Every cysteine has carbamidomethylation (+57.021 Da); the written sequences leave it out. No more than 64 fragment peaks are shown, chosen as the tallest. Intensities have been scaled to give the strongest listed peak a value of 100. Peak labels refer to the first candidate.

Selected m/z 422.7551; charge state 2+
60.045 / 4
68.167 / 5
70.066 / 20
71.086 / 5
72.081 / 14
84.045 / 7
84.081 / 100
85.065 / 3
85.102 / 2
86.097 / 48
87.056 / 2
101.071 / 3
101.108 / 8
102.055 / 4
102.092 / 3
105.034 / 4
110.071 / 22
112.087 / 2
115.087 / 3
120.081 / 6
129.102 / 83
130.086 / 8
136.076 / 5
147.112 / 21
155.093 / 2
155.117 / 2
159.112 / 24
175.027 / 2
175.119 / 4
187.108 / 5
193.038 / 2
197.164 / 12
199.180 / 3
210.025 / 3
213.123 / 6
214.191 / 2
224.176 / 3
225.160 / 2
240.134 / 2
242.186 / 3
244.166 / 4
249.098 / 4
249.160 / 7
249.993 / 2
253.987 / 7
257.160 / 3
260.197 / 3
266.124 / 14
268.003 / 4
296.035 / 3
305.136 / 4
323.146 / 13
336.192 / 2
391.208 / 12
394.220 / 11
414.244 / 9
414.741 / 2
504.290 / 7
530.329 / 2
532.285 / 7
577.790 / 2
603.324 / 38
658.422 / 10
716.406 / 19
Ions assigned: 70.07 [immonium P]; 84.08 [immonium K-NH3]; 86.10 [immonium L/I]; 101.11 [a1]; 112.09 [immonium R-NH3]; 136.08 [immonium Y]; 213.12 [y2]; 214.19 [a2]; 224.18 [b2-H2O]; 225.16 [b2-NH3]; 242.19 [b2]; 391.21 [internal-AYR]; 414.24 [parent-NH3(2+)]; 504.29 [internal-LAYR]; 532.29 [y4]; 603.32 [y5]; 716.41 [y6]
Likeliest peptide: KLAYRPP, favoured

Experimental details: Species listed for the study: Homo sapiens and Mus musculus. The peptides result from digestion with trypsin. Note that the instrument was Q Exactive.